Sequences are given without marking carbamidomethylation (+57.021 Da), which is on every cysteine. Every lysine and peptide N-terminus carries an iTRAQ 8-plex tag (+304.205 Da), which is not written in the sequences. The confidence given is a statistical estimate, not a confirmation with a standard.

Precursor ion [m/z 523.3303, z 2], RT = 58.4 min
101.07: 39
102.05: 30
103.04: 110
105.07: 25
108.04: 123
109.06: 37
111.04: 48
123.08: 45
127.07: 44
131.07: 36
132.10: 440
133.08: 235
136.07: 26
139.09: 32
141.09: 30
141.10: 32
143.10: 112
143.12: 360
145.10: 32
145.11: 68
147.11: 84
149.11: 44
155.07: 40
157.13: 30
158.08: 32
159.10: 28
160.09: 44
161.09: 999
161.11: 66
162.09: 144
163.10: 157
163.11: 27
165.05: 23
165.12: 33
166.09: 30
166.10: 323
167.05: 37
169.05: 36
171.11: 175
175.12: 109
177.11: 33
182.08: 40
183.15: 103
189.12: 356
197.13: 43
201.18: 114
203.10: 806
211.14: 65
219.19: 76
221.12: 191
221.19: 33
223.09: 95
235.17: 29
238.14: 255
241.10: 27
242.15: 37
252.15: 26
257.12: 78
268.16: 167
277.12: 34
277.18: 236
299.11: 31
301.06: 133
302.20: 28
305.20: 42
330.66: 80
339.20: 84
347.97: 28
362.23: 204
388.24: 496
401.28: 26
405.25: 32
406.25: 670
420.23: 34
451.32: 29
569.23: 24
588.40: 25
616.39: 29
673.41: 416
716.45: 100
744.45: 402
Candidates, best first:
1. TPLGALGL: firm
Mods: only the fixed ones
Calculated monoisotopic mass: 1044.6486 Da
Cleavages seen: 6 of 7
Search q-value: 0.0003
Precursor neutral mass: 1044.646 Da
Assigned peaks: 132.10 -> y1, 171.11 -> y2-H2O, 189.12 -> y2, 242.15 -> int. LGA, 268.16 -> int. PLG, 302.20 -> y3, 339.20 -> int. PLGA, 406.25 -> b1, 588.40 -> a3, 616.39 -> b3, 673.41 -> b4, 716.45 -> a5, 744.45 -> b5

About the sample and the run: Digestion enzyme: trypsin. Fragment spectra were generated by HCD and measured on Q Exactive HF.